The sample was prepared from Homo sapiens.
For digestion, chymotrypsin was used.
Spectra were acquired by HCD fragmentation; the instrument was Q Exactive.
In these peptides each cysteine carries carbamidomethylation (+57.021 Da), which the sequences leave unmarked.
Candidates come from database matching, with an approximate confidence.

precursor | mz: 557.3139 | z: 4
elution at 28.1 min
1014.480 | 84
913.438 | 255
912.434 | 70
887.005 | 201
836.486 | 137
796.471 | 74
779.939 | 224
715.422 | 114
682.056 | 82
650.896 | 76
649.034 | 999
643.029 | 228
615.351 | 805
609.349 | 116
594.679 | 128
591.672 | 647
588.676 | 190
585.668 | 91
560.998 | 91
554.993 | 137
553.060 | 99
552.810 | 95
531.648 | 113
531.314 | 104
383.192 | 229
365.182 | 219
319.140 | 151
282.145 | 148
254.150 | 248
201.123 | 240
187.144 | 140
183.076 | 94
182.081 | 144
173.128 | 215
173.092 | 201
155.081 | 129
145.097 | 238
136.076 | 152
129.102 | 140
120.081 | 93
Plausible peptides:
1) [Gln->pyro-Glu]-QAVTATLEEKRKEKAKIHY [confident]
PTMs: cyclisation to pyroglutamate on the N-terminus
Monoisotopic mass: 2225.2168 Da
Precursor mass error: +4.3 ppm
Backbone bonds with an ion: 10 of 18
Neutral mass: 2225.226 Da
Stretches of unproven order: Q1-A2, K10-I17
Identified fragments: 136.076: Imm-Y, 145.097: internal TA-CO, 155.081: a2, 173.092: internal TA, 173.128: internal VT-CO, 182.081: y1, 183.076: b2, 201.123: internal VT, 254.150: a3, 282.145: b3, 319.140: y2, 365.182: b4-H2O, 383.192: b4, 552.810: precursor-H2O++++, 553.060: precursor-NH3++++, 591.672: y14+++, 615.351: y15+++, 649.034: y16+++, 650.896: y10++, 682.056: y17+++, 715.422: y11++, 779.939: y12++, 836.486: y13++, 887.005: y14++